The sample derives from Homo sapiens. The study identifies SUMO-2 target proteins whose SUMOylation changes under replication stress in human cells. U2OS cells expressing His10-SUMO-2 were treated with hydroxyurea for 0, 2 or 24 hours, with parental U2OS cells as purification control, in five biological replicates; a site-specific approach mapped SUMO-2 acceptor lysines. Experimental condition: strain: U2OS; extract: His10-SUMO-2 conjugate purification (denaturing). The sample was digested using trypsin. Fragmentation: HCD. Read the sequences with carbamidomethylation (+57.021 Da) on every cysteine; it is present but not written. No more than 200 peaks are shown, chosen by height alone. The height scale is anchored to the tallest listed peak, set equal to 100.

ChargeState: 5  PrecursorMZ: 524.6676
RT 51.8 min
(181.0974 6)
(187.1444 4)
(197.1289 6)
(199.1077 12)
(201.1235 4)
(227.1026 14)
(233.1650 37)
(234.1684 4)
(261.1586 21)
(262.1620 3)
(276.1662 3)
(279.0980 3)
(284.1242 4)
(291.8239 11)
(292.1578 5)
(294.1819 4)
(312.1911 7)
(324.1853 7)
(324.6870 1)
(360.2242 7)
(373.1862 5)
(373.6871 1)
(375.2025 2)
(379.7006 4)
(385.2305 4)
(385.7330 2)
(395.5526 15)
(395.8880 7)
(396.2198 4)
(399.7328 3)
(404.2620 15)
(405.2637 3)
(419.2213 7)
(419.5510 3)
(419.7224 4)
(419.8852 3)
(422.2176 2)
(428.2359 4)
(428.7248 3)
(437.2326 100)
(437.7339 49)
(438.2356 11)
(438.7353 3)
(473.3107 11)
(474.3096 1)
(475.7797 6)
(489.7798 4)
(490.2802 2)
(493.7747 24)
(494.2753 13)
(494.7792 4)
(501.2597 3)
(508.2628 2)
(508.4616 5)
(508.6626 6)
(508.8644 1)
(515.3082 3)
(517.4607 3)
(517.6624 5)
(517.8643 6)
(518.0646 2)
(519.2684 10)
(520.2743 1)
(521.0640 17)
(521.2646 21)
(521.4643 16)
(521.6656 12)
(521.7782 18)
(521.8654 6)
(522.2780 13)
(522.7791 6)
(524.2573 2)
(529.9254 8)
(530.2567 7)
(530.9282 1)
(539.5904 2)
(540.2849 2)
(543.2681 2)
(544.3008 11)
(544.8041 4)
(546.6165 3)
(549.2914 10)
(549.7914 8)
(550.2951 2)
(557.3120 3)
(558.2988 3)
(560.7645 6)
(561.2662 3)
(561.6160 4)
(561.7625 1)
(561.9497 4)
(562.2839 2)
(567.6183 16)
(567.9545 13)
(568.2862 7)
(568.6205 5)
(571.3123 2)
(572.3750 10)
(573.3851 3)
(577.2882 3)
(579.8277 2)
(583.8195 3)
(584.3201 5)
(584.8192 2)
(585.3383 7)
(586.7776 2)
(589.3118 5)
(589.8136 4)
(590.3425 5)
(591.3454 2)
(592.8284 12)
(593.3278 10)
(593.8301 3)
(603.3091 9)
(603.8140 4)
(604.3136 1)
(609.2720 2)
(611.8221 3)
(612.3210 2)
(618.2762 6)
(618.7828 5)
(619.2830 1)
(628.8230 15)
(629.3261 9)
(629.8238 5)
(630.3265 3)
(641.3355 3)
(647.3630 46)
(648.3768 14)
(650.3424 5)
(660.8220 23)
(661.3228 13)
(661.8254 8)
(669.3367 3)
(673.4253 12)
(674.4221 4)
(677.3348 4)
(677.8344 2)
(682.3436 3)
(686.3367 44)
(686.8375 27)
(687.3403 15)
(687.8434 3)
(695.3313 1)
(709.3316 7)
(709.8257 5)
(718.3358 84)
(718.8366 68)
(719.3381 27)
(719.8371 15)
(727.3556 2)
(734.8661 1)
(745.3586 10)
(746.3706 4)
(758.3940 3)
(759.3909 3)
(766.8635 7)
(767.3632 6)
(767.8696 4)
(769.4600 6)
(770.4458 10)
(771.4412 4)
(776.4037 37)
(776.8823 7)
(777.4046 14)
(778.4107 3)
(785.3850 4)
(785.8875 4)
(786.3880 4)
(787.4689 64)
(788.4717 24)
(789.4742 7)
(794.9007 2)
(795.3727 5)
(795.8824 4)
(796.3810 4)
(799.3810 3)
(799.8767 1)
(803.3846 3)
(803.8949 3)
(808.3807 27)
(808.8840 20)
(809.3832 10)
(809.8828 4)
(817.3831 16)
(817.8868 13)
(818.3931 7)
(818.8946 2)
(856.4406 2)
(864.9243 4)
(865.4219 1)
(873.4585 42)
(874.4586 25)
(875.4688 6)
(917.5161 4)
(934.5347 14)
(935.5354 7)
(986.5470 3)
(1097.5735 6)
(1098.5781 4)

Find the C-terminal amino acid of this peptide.
K = lysine.

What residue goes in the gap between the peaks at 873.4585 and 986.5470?
Gap of 113.0885 observed, consistent with residue mass 113.0841 for leucine or isoleucine (L/I).

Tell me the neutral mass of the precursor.
2618.302 Da = 5 × (m/z − 1.00728).

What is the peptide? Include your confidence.
SIIRDRGPM[Oxidation]YDDPTLPEGWTRK
How sure: 99%

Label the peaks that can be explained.
PT-H2O internal = 181.0974 | PT internal = 199.1077 | b2 = 201.1235 | PE internal = 227.1026 | YD internal = 279.0980 | PEG internal = 284.1242 | y7^3 = 291.8239 | y7^3 13C = 292.1578 | PTL-H2O internal = 294.1819 | PTL internal = 312.1911 | y5^2 = 324.1853 | y5^2 13C = 324.6870 | y6-H2O^2 = 379.7006 | y10^3 = 395.5526 | y10^3 13C = 395.8880 | y10^3 13C2 = 396.2198 | b7^2 = 399.7328 | y3 = 404.2620 | y3 13C = 405.2637 | RDR internal = 428.2359 | y7^2 = 437.2326 | y7^2 13C = 437.7339 | y7^2 13C2 = 438.2356 | y7^2 13C3 = 438.7353 | y8^2 = 493.7747 | y8^2 13C = 494.2753 | y8^2 13C2 = 494.7792 | GWTR internal = 501.2597 | precursor-H2O^5 = 521.0640 | precursor-NH3^5 = 521.2646 | precursor-NH3^5 13C = 521.4643 | precursor-NH3^5 13C2 = 521.6656 | b9^2 = 521.7782 | precursor-NH3^5 13C3 = 521.8654 | b9^2 13C = 522.2780 | b9^2 13C2 = 522.7791 | y9^2 = 544.3008 | y9^2 13C = 544.8041 | y10-H2O^2 = 583.8195 | b5 = 585.3383 | y4 = 590.3425 | y4 13C = 591.3454 | y10^2 = 592.8284 | y10^2 13C = 593.3278 | y10^2 13C2 = 593.8301 | b10^2 = 603.3091 | b10^2 13C = 603.8140 | b10^2 13C2 = 604.3136 | y11-H2O^2 = 641.3355 | y5 = 647.3630 | y11^2 = 650.3424 | b11^2 = 660.8220 | b11^2 13C = 661.3228 | b11^2 13C2 = 661.8254 | b12-H2O^2 = 709.3316 | b12^2 = 718.3358 | b12^2 13C = 718.8366 | b12^2 13C2 = 719.3381 | b12^2 13C3 = 719.8371 | PEGWTR internal = 727.3556 | y6-H2O = 758.3940 | y6-H2O 13C = 759.3909 | b13^2 = 766.8635 | b13^2 13C = 767.3632 | b13^2 13C2 = 767.8696 | y6 = 776.4037 | y6 13C = 777.4046 | y6 13C2 = 778.4107 | b14-H2O^2 = 808.3807 | b14-H2O^2 13C = 808.8840 | b14-H2O^2 13C2 = 809.3832 | b14-H2O^2 13C3 = 809.8828 | b14^2 = 817.3831 | b14^2 13C = 817.8868 | b14^2 13C2 = 818.3931 | b14^2 13C3 = 818.8946 | b15-H2O^2 = 864.9243 | b15-H2O^2 13C = 865.4219 | y7 = 873.4585 | y7 13C = 874.4586 | y7 13C2 = 875.4688 | y8 = 986.5470

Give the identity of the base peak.
The ion y7^2 accounts for m/z 437.2326: the last 7 residues (PEGWTRK), charge 2+.

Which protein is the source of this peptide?
Methyl-CpG-binding protein 2 (MECP2, P51608), residues 86 to 107.